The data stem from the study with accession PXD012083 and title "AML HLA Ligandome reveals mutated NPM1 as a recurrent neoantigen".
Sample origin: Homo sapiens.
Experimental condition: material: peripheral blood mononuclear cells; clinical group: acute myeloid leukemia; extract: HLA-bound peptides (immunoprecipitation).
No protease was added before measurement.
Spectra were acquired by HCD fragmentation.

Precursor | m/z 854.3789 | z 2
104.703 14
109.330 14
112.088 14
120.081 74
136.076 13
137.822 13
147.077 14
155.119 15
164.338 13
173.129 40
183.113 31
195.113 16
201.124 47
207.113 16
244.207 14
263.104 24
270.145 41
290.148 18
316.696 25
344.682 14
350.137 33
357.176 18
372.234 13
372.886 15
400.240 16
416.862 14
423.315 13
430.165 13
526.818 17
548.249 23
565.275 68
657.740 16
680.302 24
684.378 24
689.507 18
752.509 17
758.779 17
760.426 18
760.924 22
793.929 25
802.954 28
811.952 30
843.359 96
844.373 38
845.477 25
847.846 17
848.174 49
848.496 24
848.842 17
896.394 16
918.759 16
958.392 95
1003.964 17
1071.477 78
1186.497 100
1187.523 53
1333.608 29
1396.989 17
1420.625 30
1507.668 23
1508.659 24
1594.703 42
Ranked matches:
  LSSSFDLDYDFQRD, near certain, 99%
Formula: C75H106N18O28
Theoretical neutral mass: 1706.7424 Da
Source protein: Heterogeneous nuclear ribonucleoproteins C1/C2 (HNRNPC, P07910)
Residues: 118-131
Organism: Homo sapiens
Measured neutral mass: 1706.743 Da
Order not shown by the fragments: L1-S2, S3-F5, F11-Q12, R13-D14
Explained peaks: 290.148 -> y2, 565.275 -> y4, 680.302 -> y5, 843.359 -> y6, 958.392 -> y7, 1071.477 -> y8, 1186.497 -> y9, 201.124 -> b2, 548.249 -> y4-NH3, 183.113 -> b2-H2O, 270.145 -> b3-H2O, 357.176 -> b4-H2O, 173.129 -> a2, 263.104 -> int. FD, 350.137 -> int. SFD, 112.088 -> Imm-R-NH3, 120.081 -> Imm-F, 136.076 -> Imm-Y